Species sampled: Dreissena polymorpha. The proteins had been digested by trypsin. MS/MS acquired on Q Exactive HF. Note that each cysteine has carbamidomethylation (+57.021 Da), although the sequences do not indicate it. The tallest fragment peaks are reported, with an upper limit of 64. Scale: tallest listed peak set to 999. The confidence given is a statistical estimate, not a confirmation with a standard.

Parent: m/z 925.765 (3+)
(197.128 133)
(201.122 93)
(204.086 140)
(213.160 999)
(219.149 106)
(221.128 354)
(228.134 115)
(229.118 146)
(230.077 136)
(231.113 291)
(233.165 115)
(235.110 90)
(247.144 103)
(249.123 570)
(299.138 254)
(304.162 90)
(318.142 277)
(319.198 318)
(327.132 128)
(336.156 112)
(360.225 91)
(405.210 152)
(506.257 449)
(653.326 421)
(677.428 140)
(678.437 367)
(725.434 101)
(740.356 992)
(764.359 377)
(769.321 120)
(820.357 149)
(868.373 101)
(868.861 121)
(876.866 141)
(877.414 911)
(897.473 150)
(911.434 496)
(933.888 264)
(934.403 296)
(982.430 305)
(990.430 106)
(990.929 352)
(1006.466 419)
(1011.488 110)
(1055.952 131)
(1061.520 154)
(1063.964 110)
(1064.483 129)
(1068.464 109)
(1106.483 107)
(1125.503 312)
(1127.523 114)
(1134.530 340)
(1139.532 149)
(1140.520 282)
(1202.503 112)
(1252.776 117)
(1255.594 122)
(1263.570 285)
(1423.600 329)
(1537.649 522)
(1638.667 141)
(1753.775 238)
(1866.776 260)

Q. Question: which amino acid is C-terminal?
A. Arginine [R].

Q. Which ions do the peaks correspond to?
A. y2 +ER = 304.16 | y3 +T = 405.21 | y4 +T = 506.26 | y5 +F = 653.33 | y6 +S = 740.36 | y7 +H = 877.41 | y8 +E = 1006.47 | y10 +EQ = 1263.57 | y11 +C = 1423.60 | y12++ +N = 769.32 | y14++ +NT = 876.87 | y15 +N = 1866.78 | y15++ = 933.89 | y16++ +L = 990.43 | y17++ +F = 1063.96 | b2 +IV = 213.16 | b3 +F = 360.23 | internal VF-CO = 219.15 | internal FT-CO = 221.13 | internal LN = 228.13 | internal FT-H2O = 231.11 | internal SF = 235.11 | internal VF = 247.14 | internal FT = 249.12 | internal FTS-H2O = 318.14 | internal FTS = 336.16

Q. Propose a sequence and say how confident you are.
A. IVFTSTFLNNTNCEQEHSFTTER
How sure: confident, 99%

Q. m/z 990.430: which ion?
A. The ion at m/z 990.430 is y16++, corresponding to the last 16 residues (LNNTNCEQEHSFTTER), charge 2+.

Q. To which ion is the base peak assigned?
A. The peak at m/z 213.160 belongs to b2, i.e. the first 2 residues (IV), charge 1+.

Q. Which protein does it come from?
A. Uncharacterized protein (DPMN_000798, A0A9D4RSC7), residues 66 to 88.

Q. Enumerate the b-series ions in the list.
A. b2 and b3.